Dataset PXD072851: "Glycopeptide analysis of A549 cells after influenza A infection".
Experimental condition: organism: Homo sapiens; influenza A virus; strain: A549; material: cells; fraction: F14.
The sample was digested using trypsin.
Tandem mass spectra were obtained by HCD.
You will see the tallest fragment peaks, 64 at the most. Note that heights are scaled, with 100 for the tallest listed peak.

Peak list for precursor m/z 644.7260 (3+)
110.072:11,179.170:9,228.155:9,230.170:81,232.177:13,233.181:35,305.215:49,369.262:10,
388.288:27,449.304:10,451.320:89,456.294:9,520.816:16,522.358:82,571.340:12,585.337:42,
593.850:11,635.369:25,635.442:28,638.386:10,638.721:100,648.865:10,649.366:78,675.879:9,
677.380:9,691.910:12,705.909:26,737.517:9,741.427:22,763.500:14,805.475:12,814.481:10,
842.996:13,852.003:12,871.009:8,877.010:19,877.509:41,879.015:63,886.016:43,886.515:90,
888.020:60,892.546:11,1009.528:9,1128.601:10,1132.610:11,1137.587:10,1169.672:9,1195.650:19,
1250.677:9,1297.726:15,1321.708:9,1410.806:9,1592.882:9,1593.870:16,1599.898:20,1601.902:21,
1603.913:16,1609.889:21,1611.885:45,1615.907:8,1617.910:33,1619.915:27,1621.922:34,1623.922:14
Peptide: [TMTpro]-K[TMTpro]SSEEQIAK[TMTpro] 99%
PTMs: a TMTpro tag on the N-terminus, a TMTpro tag on K1 and a TMTpro tag on K9; Precursor mass error: +2.7 ppm; Explained intensity: 39%; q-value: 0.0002; Measured neutral mass: 1931.156 Da; Residues whose order the peaks leave open: none
Matched peaks: 451.320: y1; 522.358: y2; 635.442: y3; 763.500: y4; 892.546: y5; 1195.650: y8; 737.517: b1; 369.262: b1++; 456.294: b3++; 520.816: b4++; 1169.672: b5; 585.337: b5++; 1297.726: b6; 649.366: b6++; 1410.806: b7; 705.909: b7++; 741.427: b8++; 638.721: precursor-H2O+++; 305.215: tag ion